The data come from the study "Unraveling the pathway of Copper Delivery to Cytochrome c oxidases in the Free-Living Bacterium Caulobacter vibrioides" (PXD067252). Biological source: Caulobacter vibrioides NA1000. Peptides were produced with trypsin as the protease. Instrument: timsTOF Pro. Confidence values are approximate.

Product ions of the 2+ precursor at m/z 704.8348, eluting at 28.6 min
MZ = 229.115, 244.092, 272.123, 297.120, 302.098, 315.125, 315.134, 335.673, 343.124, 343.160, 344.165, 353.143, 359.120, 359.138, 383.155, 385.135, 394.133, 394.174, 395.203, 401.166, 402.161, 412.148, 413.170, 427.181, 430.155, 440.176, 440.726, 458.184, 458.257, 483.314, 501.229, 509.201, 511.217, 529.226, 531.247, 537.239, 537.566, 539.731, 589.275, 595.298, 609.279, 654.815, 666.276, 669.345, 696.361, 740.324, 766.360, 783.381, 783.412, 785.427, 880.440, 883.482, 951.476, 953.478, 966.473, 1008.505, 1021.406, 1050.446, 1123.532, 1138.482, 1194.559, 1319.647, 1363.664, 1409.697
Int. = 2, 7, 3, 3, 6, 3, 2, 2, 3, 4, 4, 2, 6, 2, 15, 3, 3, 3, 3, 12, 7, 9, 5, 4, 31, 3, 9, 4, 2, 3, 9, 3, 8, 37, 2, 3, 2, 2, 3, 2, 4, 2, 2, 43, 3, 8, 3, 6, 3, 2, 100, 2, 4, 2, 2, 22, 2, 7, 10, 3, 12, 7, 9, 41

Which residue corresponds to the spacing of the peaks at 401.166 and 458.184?
Subtraction gives 57.018, which matches the residue mass of glycine (G) (57.021).

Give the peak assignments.
y3+ 458.257; y6+ 669.345; y7+ 783.381; y8+ 880.440; y8++ 440.726; y9+ 951.476; y10+ 1008.505; y11+ 1123.532; y12+ 1194.559; b4+ 401.166; b5+ 458.184; b6+ 529.226; b8+ 740.324; y7-NH3+ 766.360; y12-NH3++ 589.275; b4-H2O+ 383.155; b5-H2O+ 440.176; b6-H2O+ 511.217; a6+ 501.229; int(ADG) 244.092; int(DAD) 302.098; int(DADG) 359.120; int(PNPGGW) 609.279

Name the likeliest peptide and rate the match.
- VDADGAPNPGGWPR (0.99)

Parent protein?
SURF1-like protein (CCNA_01847, A0A0H3CAG2), residues 186 to 199.

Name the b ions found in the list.
b4, b5, b6 and b8.